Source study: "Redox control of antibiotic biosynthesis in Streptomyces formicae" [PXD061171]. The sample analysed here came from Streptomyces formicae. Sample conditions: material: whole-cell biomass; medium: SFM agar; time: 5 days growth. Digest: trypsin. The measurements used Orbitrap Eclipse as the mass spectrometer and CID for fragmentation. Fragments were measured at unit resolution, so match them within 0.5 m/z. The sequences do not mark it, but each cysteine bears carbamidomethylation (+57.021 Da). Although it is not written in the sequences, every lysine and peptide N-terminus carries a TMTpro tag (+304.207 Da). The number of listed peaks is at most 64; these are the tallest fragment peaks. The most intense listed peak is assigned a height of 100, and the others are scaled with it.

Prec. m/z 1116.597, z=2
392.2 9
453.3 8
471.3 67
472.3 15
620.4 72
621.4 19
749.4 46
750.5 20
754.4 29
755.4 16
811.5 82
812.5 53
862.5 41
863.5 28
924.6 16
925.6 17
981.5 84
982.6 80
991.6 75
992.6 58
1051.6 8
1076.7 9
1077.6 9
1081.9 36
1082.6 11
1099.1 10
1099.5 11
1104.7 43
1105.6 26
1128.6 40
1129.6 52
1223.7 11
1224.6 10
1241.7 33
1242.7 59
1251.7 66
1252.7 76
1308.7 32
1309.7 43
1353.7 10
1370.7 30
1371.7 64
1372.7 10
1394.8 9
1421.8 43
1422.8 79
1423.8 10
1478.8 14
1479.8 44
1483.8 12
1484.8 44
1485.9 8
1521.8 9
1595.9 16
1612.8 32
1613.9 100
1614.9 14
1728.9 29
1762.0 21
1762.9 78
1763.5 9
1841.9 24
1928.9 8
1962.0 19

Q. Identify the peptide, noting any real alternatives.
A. SLDEIELFGLGPADQAPR
Estimated probability: 0.99
Lower-ranked matches: nothing close

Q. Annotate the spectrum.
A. b1 = 392.2, y4-18 = 453.3, y4 = 471.3, y4+i = 472.3, b3 = 620.4, b4 = 749.4, b4+i = 750.5, y7 = 754.4, y7+i = 755.4, y8 = 811.5, y8+i = 812.5, b5 = 862.5, b5+i = 863.5, y9 = 924.6, y10 = 981.5, b6 = 991.6, b6+i = 992.6, a7 = 1076.7, b7 = 1104.7, b7+i = 1105.6, y11 = 1128.6, a8 or y12-18 = 1223.7, y12 = 1241.7, b8 = 1251.7, b9 = 1308.7, y13-17 = 1353.7, y13 = 1370.7, b10 = 1421.8, b11 = 1478.8, y14 = 1483.8, y15-17 = 1595.9, y15 = 1612.8, b14 = 1762.0

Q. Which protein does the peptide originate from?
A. NACHT domain-containing protein (KY5_5714c, A0A291QGJ9), residues 212 to 229.

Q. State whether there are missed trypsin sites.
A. Zero.